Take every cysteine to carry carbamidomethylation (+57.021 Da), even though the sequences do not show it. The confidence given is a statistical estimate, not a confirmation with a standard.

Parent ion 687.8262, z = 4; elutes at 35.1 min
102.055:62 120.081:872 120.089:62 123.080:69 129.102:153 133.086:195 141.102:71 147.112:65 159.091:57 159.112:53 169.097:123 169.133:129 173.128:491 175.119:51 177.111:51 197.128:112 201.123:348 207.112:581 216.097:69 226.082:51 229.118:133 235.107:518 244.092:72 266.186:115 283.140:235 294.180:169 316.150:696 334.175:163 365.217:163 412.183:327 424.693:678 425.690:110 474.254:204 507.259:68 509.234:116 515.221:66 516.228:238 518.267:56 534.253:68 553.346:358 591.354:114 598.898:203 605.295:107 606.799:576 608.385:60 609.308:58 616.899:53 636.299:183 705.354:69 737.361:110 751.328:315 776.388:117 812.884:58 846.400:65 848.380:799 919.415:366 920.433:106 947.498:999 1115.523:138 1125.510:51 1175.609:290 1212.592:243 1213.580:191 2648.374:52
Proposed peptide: SFVEAAGTTNFPANEPPVAPDESCLK 99%
Modified residues: only the fixed ones; Molecular formula: C120H182N30O42S; Matched intensity: 59%; From protein: A-kinase anchor protein 3 (AKAP3, O75969); Location: 549-574; Organism: Homo sapiens
Annotation: Imm-E (102.055) | Imm-F (120.081) | y1-H2O (129.102) | int(PA-CO) (141.102) | y1 (147.112) | int(PA) (169.097) | int(PV-CO) (169.133) | int(PV) (197.128) | int(VE-CO) (201.123) | a2 (207.112) | int(TN) (216.097) | int(NE-H2O) (226.082) | int(VE) (229.118) | b2 (235.107) | int(NE) (244.092) | int(PAN) (283.140) | int(PPV) (294.180) | b3 (334.175) | int(PPVA) (365.217) | int(PANE) (412.183) | y7++ (424.693) | y4 (507.259) | int(PANEP) (509.234) | b5 (534.253) | b6 (605.295) | y11++ (606.799) | y5 (636.299) | y6 (751.328) | b9-H2O (846.400) | y7 (848.380) | y8 (919.415) | b11 (1125.510) | y11 (1212.592)

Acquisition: This one is from Homo sapiens. Experimental condition: material: ejaculated spermatozoa. Enzyme: trypsin. Dissociation method: HCD.